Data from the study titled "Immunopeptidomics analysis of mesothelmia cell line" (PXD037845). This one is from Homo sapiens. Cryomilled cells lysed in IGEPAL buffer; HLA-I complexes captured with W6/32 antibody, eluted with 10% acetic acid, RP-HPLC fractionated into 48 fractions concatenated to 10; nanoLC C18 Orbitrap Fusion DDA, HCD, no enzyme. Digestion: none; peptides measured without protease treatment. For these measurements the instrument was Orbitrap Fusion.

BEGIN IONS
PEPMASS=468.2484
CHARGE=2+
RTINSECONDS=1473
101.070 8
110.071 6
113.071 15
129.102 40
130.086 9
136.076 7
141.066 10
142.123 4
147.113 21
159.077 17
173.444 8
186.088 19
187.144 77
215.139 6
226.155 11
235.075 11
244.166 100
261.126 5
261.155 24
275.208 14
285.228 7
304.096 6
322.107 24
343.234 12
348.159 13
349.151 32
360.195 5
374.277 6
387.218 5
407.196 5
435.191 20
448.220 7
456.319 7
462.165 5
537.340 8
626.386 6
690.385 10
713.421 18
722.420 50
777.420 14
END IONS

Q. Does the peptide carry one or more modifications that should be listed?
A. The answer is yes: oxidation on M5.

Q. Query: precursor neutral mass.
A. It is 934.482 Da, since (m/z − 1.00728) × 2 gives that value.

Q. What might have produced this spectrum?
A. GTSSM(+15.99)IVPK, very strong

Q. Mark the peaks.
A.
129.102: y1-H2O
130.086: y1-NH3
141.066: b2-H2O
147.113: y1
159.077: b2
226.155: y2-H2O
244.166: y2
304.096: int SSM(+15.99)-H2O
322.107: int SSM(+15.99)
343.234: y3
348.159: int SM(+15.99)I
360.195: int M(+15.99)IV
435.191: int SSM(+15.99)I
456.319: y4
462.165: b5-H2O
626.386: y6-CH4SO
690.385: y6
713.421: y7-CH4SO
777.420: y7

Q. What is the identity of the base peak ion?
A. The m/z 244.166 peak is y2, meaning the last 2 residues (PK), charge 1+.

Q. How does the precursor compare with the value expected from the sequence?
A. m/z calculated: 468.2470. Resulting error: +3.1 ppm.

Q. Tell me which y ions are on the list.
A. y1, y2, y3, y4, y6 and y7.